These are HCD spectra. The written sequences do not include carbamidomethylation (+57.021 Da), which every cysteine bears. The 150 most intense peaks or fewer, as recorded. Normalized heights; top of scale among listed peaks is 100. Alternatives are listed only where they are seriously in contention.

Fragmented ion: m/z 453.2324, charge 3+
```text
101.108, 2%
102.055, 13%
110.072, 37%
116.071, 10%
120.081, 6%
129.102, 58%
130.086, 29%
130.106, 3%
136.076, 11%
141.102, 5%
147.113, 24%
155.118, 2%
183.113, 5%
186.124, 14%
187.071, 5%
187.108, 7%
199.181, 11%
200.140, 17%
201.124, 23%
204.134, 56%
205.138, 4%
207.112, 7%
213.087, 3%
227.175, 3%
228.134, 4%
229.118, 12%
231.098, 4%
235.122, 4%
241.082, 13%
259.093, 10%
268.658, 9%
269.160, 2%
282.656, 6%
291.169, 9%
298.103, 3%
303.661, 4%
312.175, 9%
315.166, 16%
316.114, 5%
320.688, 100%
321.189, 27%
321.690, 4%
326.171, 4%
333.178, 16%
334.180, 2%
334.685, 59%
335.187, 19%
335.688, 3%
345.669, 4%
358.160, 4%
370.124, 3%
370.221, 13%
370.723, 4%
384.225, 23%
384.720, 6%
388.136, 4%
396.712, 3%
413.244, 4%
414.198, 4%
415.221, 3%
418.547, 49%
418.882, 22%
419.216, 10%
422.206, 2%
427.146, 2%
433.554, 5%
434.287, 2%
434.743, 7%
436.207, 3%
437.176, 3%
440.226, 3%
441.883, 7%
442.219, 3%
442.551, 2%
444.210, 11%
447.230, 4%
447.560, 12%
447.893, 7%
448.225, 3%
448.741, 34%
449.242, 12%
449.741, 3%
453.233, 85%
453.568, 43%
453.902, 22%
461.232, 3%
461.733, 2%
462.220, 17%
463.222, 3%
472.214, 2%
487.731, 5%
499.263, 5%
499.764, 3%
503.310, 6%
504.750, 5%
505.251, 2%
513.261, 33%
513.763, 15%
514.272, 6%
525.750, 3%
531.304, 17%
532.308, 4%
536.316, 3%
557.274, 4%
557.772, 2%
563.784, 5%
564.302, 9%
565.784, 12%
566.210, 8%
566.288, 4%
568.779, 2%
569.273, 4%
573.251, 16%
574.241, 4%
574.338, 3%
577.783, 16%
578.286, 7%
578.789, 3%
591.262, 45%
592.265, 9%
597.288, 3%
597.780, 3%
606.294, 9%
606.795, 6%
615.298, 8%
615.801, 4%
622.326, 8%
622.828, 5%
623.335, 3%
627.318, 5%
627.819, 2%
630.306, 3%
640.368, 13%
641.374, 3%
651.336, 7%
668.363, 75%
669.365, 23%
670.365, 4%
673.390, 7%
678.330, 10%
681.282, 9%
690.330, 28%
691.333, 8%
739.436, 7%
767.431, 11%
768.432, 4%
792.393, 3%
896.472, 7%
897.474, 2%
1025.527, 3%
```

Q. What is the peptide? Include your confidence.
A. NLRFHVEEEGK, probability 0.99

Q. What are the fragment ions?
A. y(1) +K 147.113, y(2) +G 204.134, y(3) +E 333.178, y(4) +E 462.220, y(5) +E 591.262, y(6) +V 690.330, y(6) 2+ 345.669, y(7) 2+ +H 414.198, y(8) 2+ +F 487.731, y(9) 2+ +R 565.784, y(10) 2+ +L 622.326, y(10) 3+ 415.221, b(2) +NL 228.134, b(4) +RF 531.304, b(5) +H 668.363, b(5) 2+ 334.685, b(6) +V 767.431, b(7) +E 896.472, b(7) 2+ 448.741, b(8) 2+ +E 513.261, b(9) 2+ +E 577.783, b(10) 2+ +G 606.294, y(1)-H2O 129.102, y(1)-NH3 130.086, y(2)-H2O 186.124, y(2)-NH3 187.108, y(3)-H2O 315.166, y(4)-H2O 444.210, y(5)-H2O 573.251, y(5)-NH3 574.241, y(9)-NH3 2+ 557.274, b(4)-NH3 514.272, b(5)-NH3 651.336, b(5)-NH3 2+ 326.171, b(7)-NH3 2+ 440.226, b(8)-NH3 2+ 504.750, b(9)-H2O 2+ 568.779, b(9)-NH3 2+ 569.273, b(10)-H2O 2+ 597.288, b(10)-NH3 2+ 597.780, a(2) 200.140, a(4) 503.310, a(5) 640.368, a(6) 739.436, precursor-H2O 3+ 447.230, precursor-NH3 3+ 447.560, precursor 3+ 453.233, internal EG 187.071, internal VE-CO 201.124, internal VE 229.118, internal EE-CO 231.098, internal EE-H2O 241.082, internal EE 259.093, internal EEG-H2O 298.103, internal EEG 316.114, internal VEE 358.160, internal EEE-H2O 370.124, internal EEE 388.136, imm K 101.108, imm E 102.055, imm H 110.072, imm F 120.081, y(1)-H2O isotope 130.106, y(2) isotope 205.138, y(3) isotope 334.180, b(5) 2+ isotope 335.187, b(5) 2+ 2nd isotope 335.688, precursor-NH3 3+ isotope 447.893, precursor-NH3 3+ 2nd isotope 448.225, b(7) 2+ isotope 449.242, b(7) 2+ 2nd isotope 449.741, precursor 3+ isotope 453.568, precursor 3+ 2nd isotope 453.902, y(4) isotope 463.222, b(8)-NH3 2+ isotope 505.251, b(8) 2+ isotope 513.763, b(4) isotope 532.308, y(9)-NH3 2+ isotope 557.772, y(9) 2+ isotope 566.288, b(9) 2+ isotope 578.286, b(9) 2+ 2nd isotope 578.789, y(5) isotope 592.265, b(10) 2+ isotope 606.795, y(10) 2+ isotope 622.828, y(10) 2+ 2nd isotope 623.335, a(5) isotope 641.374, b(5) isotope 669.365, b(5) 2nd isotope 670.365, y(6) isotope 691.333, b(6) isotope 768.432, b(7) isotope 897.474